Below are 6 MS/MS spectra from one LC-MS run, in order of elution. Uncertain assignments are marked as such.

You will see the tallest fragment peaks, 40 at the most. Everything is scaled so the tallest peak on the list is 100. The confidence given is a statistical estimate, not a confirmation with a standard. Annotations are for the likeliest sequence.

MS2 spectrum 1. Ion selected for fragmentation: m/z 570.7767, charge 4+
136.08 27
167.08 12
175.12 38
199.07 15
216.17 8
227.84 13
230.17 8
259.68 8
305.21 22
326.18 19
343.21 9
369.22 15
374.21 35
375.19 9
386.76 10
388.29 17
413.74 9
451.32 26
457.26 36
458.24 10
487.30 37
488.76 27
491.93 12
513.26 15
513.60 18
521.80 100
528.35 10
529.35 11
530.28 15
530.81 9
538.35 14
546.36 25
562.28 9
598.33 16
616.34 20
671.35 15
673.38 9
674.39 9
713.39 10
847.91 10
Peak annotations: y1 (175.12); y3 (374.21); y4 (487.30); y5 (616.34); y6 (713.39); b5(2+) (488.76); b5(3+) (326.18); b6(2+) (562.28); b6(3+) (375.19); y5-H2O (598.33); b11-H3PO4(2+) (847.91); Imm-Y (136.08); intact tag (305.21)
Suggested sequence: [+304.2071]-RRDEDM[+15.9949]LYS[+79.9663]PELAQR isolated at M+1 (0.85)
Molecular formula: C86[13C]7H153N26[15N]2O34PS
Residues whose order the peaks leave open: R1-D5, L7-S9, A13-Q14

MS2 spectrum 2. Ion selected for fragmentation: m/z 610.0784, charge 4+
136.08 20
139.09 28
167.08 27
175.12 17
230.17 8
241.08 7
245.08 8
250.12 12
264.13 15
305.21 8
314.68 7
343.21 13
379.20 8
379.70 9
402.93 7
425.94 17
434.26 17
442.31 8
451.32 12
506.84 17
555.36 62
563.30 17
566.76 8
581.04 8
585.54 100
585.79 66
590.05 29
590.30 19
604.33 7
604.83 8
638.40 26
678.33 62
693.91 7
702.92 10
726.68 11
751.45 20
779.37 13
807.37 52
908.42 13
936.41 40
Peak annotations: y1 (451.32); y2(2+) (442.31); y3(2+) (506.84); y4(2+) (555.36); y5(3+) (402.93); y6(2+) (638.40); y6(3+) (425.94); y7(2+) (702.92); y8(2+) (751.45); b1 (434.26); b2 (563.30); b3 (678.33); b4 (807.37); b5 (936.41); y7-H2O(2+) (693.91); a4 (779.37); a5 (908.42); int(S[-18.0106]P-CO) (139.09); int(S[-18.0106]P) (167.08); int(ED) (245.08); int(S[-18.0106]PP) (264.13); intact tag (305.21)
Suggested sequence: [+304.2071]-EEDEEPES[-18.0106]PPEK[+304.2071]K[+304.2071] (0.90)
Molecular formula: C88[13C]21H172N18[15N]6O37
Residues whose order the peaks leave open: none

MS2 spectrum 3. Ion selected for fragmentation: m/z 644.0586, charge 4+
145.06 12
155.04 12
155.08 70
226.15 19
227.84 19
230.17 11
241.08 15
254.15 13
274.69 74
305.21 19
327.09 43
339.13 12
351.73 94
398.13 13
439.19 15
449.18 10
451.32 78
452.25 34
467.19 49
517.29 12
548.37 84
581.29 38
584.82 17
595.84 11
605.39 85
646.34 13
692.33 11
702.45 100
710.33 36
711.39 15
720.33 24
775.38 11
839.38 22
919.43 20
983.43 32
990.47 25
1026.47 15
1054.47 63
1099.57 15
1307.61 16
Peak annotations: y1 (451.32); y2 (548.37); y2(2+) (274.69); y3 (605.39); y4 (702.45); y4(2+) (351.73); b1 (452.25); b2 (581.29); b3 (710.33); b4 (839.38); b6 (983.43); b7 (1054.47); b10 (1307.61); y10-H3PO4(2+) (584.82); y13-H3PO4(2+) (711.39); b2-CH4SO (517.29); b3-CH4SO (646.34); b4-CH4SO (775.38); b6-CH4SO (919.43); b7-CH4SO (990.47); a7 (1026.47); int(SG) (145.06); int(PG) (155.08); int(PGV) (254.15); intact tag (305.21)
Suggested sequence: [+304.2071]-M[+15.9949]EEESGAPGVPS[+79.9663]GN[+0.9840]GAPGPK[+304.2071] (0.90)
Molecular formula: C93[13C]14H172N23[15N]4O41PS
Residues whose order the peaks leave open: S5-G6, P8-V10, P11-A16

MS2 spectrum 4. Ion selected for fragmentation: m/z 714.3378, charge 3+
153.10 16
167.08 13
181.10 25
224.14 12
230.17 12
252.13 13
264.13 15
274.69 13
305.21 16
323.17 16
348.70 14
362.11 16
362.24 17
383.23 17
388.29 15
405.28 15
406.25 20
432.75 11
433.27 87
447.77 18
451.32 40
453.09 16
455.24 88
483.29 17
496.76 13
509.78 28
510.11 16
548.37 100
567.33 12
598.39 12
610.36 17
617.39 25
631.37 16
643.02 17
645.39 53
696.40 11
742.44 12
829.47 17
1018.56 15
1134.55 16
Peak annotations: y1 (451.32); y2 (548.37); y2(2+) (274.69); y5(2+) (455.24); b1 (362.24); b2 (433.27); b4 (631.37); y3-H3PO4 (617.39); y5-H3PO4(2+) (406.25); y6-H3PO4(2+) (496.76); b9-H3PO4 (1134.55); a2 (405.28); int(PPS[+79.9663]) (362.11); intact tag (305.21)
Suggested sequence: [+304.2071]-GAPTT[+79.9663]PAAT[+79.9663]PPS[+79.9663]PK[+304.2071] (0.95)
Molecular formula: C73[13C]14H146N17[15N]4O34P3
Residues whose order the peaks leave open: P3-T4, T5-T9, P10-S12

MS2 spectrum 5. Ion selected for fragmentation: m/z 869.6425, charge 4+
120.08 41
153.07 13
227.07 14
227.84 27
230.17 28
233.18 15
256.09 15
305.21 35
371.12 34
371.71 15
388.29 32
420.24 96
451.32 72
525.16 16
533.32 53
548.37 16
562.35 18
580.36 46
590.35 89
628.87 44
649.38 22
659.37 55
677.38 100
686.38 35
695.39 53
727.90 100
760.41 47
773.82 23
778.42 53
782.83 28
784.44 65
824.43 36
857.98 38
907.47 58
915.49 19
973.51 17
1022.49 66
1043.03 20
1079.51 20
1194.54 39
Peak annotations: y1 (451.32); y2 (580.36); y3 (695.39); y4 (824.43); y5(2+) (628.87); y6(2+) (686.38); b1 (420.24); b2 (533.32); b3 (590.35); b4 (677.38); b5 (778.42); b6 (907.47); b7 (1022.49); b8 (1079.51); b9 (1194.54); y7-H3PO4(2+) (727.90); y8-H3PO4(2+) (784.44); y9-H3PO4(2+) (857.98); y10-H3PO4(2+) (915.49); b4-H2O (659.37); b5-H2O (760.41); a3 (562.35); a4 (649.38); Imm-F (120.08); intact tag (305.21)
Suggested sequence: [+304.2071]-DLGSTEDGDGT[+79.9663]DDFLT[+79.9663]DK[+304.2071]EDEK[+304.2071] isolated at M+1 (0.99)
Molecular formula: C121[13C]21H225N27[15N]6O62P2
Residues whose order the peaks leave open: G10-T16

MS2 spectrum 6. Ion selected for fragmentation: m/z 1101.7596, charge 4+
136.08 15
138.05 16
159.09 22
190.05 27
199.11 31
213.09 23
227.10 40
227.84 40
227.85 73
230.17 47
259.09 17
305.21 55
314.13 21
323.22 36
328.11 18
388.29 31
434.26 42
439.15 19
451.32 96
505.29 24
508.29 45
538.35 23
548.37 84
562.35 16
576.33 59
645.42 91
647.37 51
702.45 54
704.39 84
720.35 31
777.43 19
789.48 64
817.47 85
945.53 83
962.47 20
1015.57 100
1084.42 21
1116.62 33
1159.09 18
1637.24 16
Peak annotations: y1 (451.32); y2 (548.37); y3 (645.42); y3(2+) (323.22); y4 (702.45); y5 (789.48); y7 (1015.57); y7(2+) (508.29); y8 (1116.62); b1 (434.26); b2 (505.29); b3 (576.33); b4 (647.37); b5 (704.39); b6 (817.47); b7 (945.53); int(TP) (199.11); int(PE) (227.10); int(EE) (259.09); int(PES) (314.13); int(EK[+304.2071]) (562.35); Imm-W (159.09); intact tag (305.21)
Suggested sequence: [+304.2071]-EAAAGIQWS[+79.9663]EEET[+79.9663]EDEEEEK[+304.2071]EVTPESGPPK[+304.2071] isolated at M+1 (0.65); or [+304.2071]-EAAAGIQWS[+79.9663]EEETEDEEEEK[+304.2071]EVT[+79.9663]PESGPPK[+304.2071] isolated at M+1 (0.15); or [+304.2071]-EAAAGIQWSEEET[+79.9663]EDEEEEK[+304.2071]EVT[+79.9663]PESGPPK[+304.2071] isolated at M+1 (0.05)

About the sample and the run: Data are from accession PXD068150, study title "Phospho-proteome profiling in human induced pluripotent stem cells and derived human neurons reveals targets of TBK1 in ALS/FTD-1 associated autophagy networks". Sample origin: Homo sapiens. The study identifies TBK1 phosphorylation targets linked to ALS/FTD by comparing isogenic induced pluripotent stem cell lines with different TBK1 genotypes, both as proliferating stem cells and as induced excitatory neurons. Samples were multiplexed with TMTpro 18-plex labels and analysed by phosphoproteomics normalised to protein abundance. Digestion enzyme: trypsin. Fragmentation: HCD.